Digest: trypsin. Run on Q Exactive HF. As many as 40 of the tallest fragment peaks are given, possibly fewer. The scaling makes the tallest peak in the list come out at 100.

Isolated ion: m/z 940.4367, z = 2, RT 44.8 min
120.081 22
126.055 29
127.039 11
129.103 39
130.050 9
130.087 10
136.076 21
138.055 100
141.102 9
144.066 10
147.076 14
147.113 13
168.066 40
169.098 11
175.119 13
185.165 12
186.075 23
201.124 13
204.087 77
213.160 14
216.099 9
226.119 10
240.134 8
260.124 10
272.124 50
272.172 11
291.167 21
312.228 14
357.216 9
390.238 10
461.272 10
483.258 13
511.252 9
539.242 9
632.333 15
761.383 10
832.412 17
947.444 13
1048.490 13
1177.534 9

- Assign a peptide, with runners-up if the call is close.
  VGDLGNFETDAEGNAVGSK (firm)

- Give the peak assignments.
  immonium F at 120.081, a2 at 129.103, y1-NH3 at 130.087, y1 at 147.113, b3 at 272.124, y3 at 291.167, y4 at 390.238, y5 at 461.272, b6-NH3 at 539.242, y7 at 632.333, y8 at 761.383, y9 at 832.412, y10 at 947.444, y11 at 1048.490, y12 at 1177.534

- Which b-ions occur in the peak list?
  b3.

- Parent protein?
  Superoxide dismutase [Cu-Zn] (sodC, Q9Y8D9, Aspergillus fumigatus), residues 82 to 100; number of other genes with the same peptide: 4.

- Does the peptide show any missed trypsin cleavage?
  Missed sites: 0.